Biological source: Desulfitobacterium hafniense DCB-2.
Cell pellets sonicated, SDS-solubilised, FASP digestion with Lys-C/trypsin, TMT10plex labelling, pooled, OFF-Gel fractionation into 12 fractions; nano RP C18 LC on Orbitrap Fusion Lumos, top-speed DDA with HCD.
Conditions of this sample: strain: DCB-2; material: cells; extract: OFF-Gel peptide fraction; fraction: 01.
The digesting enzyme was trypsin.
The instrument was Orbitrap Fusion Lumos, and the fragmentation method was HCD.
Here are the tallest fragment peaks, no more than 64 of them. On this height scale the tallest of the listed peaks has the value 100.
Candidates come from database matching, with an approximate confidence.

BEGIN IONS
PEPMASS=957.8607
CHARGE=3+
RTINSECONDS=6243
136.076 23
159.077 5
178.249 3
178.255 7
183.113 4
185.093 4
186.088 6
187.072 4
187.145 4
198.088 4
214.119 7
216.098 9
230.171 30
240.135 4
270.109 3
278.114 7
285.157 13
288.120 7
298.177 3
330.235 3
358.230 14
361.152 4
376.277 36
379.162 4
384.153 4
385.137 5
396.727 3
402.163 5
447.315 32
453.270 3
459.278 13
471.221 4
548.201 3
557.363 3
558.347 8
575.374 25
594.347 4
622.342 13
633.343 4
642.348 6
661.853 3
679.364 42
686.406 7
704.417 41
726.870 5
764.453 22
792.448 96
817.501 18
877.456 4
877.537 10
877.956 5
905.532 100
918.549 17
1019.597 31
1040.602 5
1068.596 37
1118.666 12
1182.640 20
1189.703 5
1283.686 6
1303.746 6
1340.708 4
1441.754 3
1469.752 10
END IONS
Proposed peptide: [+229.1629]-QTYGLIYNTGEVNAVTTIEQAK[+229.1629] (confident)
Mods: a TMT 6/10/11-plex tag on the N-terminus and a TMT 6/10/11-plex tag on K22; Mass error: +6.0 ppm; Matched intensity: 91%; Bonds covered: 21 of 21; Protein match: ABC transporter substrate-binding protein (Dhaf_1947, B8FR72); Species: Desulfitobacterium hafniense; Order not fixed by the main ion series: none
Explained peaks: 376.277 (y1), 447.315 (y2), 575.374 (y3), 704.417 (y4), 817.501 (y5), 918.549 (y6), 1019.597 (y7), 1118.666 (y8), 1189.703 (y9), 1303.746 (y10), 358.230 (b1), 459.278 (b2), 622.342 (b3), 679.364 (b4), 792.448 (b5), 905.532 (b6), 1068.596 (b7), 1182.640 (b8), 1283.686 (b9), 1340.708 (b10), 1469.752 (b11), 557.363 (y3-H2O), 558.347 (y3-NH3), 686.406 (y4-H2O), 330.235 (a1), 594.347 (a3), 764.453 (a5), 877.537 (a6), 1040.602 (a7), 1441.754 (a11), 159.077 (internal-TG), 186.088 (internal-NA), 187.072 (internal-GE), 198.088 (internal-NT-H2O), 214.119 (internal-VN), 216.098 (internal-NT), 270.109 (internal-TGE-H2O), 278.114 (internal-YN), 285.157 (internal-VNA), 288.120 (internal-TGE), 361.152 (internal-YNT-H2O), 379.162 (internal-YNT), 402.163 (internal-NTGE), 136.076 (immonium Y), 230.171 (cleaved tag)